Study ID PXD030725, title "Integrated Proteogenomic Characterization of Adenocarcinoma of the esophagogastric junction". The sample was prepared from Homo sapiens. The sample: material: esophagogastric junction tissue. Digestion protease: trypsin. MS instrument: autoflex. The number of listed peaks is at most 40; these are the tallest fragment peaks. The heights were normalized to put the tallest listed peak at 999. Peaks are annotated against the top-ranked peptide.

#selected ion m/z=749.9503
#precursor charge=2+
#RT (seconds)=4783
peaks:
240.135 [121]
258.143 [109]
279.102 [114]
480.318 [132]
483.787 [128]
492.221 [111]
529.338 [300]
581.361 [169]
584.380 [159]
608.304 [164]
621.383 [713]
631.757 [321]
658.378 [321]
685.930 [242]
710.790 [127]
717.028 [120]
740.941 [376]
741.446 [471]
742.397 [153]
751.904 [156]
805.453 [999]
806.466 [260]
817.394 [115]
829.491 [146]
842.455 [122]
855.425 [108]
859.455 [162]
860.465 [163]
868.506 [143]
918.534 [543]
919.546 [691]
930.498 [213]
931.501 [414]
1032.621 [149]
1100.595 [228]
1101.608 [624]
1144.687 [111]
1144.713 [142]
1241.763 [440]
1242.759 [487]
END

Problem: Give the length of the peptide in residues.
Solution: 12 amino acid residues.

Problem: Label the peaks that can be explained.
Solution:
529.34,y4
658.38,y5
805.45,y6
918.53,y7
1144.71,y9
1241.76,y10
621.38,y10(2+)
258.14,b2
581.36,b5
240.14,b2-H2O
740.94,precursor-H2O(2+)
741.45,precursor-NH3(2+)
584.38,internal PLLIF
1242.76,y10 isotope

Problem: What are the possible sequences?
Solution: EKPLLIFEILQR (confidence 0.99)

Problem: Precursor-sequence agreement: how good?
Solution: The calculated m/z equals 749.9532; accordingly, the error equals -3.9 ppm.

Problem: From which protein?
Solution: RNA polymerase II-associated protein 3 (RPAP3, Q9H6T3), residues 606 to 617.